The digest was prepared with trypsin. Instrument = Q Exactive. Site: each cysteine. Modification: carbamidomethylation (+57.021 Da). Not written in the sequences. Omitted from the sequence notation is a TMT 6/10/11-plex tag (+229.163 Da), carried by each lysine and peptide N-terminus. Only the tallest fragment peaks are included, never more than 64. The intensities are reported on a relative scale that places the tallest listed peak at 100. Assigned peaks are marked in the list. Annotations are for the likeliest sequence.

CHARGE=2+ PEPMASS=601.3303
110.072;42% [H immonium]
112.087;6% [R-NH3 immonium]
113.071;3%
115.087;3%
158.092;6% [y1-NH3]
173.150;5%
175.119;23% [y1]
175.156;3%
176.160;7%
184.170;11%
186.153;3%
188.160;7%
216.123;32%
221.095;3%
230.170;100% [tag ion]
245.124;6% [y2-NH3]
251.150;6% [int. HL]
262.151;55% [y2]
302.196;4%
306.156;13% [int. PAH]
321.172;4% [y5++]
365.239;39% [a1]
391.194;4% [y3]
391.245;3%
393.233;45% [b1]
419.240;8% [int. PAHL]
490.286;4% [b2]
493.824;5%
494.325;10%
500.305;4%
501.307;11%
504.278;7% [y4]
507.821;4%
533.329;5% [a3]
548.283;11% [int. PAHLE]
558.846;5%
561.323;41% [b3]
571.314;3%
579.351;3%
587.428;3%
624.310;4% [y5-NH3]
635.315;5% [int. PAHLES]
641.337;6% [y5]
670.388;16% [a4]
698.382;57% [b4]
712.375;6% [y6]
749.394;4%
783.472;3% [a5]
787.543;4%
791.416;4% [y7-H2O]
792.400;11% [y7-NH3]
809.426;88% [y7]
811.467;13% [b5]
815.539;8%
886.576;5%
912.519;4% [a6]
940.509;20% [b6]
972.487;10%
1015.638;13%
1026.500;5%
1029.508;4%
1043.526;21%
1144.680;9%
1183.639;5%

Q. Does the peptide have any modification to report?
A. No reportable modification.

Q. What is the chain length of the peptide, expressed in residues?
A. The peptide has 8 residues.

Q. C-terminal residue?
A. Arginine [R].

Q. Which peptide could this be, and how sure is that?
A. YPAHLESR
Certainty: near certain, 99%

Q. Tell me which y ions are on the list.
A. y1, y2, y3, y4, y5, y6 and y7.

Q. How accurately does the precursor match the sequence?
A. m/z (calc) = 601.3300; error = +0.5 ppm.

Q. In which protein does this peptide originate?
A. AraC family transcriptional regulator (D7S40_03575, A0A641ACW8), residues 216 to 223; the same sequence is also encoded elsewhere (other genes: 4).

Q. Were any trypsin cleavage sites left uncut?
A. No.